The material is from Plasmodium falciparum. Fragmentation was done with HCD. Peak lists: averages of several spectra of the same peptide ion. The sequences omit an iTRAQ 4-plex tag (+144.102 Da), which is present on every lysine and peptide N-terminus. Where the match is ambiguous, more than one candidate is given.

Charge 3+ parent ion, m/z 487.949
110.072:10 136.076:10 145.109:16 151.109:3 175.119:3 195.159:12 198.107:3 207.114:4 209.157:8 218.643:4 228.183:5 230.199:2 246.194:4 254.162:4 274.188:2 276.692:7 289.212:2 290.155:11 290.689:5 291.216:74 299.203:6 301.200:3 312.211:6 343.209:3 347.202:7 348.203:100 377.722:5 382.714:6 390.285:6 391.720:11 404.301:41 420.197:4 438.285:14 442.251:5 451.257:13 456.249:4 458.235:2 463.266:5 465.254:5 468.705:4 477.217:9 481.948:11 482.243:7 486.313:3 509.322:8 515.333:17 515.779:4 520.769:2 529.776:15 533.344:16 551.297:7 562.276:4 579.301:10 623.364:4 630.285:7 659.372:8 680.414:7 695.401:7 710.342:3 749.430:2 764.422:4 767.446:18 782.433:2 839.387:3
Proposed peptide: KYDSFEIK
Posterior probability: 99%
Modified residues: only the fixed ones
Share of listed intensity explained: 62%
Species: Plasmodium falciparum
Ions assigned: immonium Y (136.076) | whole tag (145.109) | b1²⁺ (209.157) | y1-NH3 (274.188) | b2²⁺ (290.689) | y1 (291.216) | b3²⁺ (348.203) | b4-H2O²⁺ (382.714) | b4²⁺ (391.720) | y2 (404.301) | b5-H2O²⁺ (456.249) | b5²⁺ (465.254) | parent-H2O³⁺ (481.948) | y3-H2O (515.333) | b6-H2O²⁺ (520.769) | b6²⁺ (529.776) | y3 (533.344) | y4 (680.414) | b3 (695.401) | y5-H2O (749.430) | b4-H2O (764.422) | y5 (767.446) | b4 (782.433)